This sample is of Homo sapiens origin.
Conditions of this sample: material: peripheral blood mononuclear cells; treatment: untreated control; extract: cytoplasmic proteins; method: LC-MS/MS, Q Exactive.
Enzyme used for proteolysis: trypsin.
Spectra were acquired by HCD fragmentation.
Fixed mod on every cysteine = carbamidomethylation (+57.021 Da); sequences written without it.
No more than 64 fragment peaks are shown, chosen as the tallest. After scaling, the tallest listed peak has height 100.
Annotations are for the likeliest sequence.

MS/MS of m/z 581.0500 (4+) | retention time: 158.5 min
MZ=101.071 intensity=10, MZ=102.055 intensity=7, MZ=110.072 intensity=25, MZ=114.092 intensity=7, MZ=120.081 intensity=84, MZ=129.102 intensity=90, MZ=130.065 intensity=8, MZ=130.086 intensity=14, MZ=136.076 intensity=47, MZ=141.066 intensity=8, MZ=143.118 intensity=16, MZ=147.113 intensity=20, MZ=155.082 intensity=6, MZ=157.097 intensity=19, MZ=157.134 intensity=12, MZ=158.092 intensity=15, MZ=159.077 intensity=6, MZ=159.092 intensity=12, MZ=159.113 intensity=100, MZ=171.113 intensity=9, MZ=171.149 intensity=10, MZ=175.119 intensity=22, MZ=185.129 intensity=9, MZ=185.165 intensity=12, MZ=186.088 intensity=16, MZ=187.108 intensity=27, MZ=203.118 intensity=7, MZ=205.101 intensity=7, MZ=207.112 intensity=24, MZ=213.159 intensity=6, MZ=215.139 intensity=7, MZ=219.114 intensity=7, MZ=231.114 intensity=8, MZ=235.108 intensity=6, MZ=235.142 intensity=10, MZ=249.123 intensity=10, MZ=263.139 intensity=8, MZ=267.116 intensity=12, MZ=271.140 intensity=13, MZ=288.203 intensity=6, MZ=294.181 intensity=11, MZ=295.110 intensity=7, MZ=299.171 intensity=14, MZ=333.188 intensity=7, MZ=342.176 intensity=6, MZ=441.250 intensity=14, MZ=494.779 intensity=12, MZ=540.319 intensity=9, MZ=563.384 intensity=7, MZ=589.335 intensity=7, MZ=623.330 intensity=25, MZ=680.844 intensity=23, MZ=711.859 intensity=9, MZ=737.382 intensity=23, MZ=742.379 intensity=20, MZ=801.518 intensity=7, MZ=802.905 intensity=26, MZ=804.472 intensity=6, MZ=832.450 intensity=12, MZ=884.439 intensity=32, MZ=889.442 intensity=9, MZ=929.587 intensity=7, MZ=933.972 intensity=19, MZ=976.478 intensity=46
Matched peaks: 175.12 y1 +R; 333.19 y3 +AS; 235.14 y6+++ +KIE; 832.45 y7 +E; 494.78 y8++ +R; 623.33 y11++ +AAD; 680.84 y12++ +D; 737.38 y13++ +I; 802.91 y14++ +M; 884.44 y15++ +Y; 933.97 y16++ +V; 157.10 b2 +GV; 271.14 b3 +N; 342.18 b4 +A; 158.09 y1-NH3; 129.10 a2; 299.17 internal NAI; 102.06 immonium E; 136.08 immonium Y
Best hit: GVNAIVYMIDAADREKIEASR (90%)
Modified residues: none
Chemical formula: C99H165N29O33S
Precursor mass error: -5.9 ppm
Protein: ADP-ribosylation factor-like protein 8B (ARL8B, Q9NVJ2)
Observed mass: 2320.171 Da
Residues the ladder does not order: G1-V2, A11-D13, K16-E18, A19-S20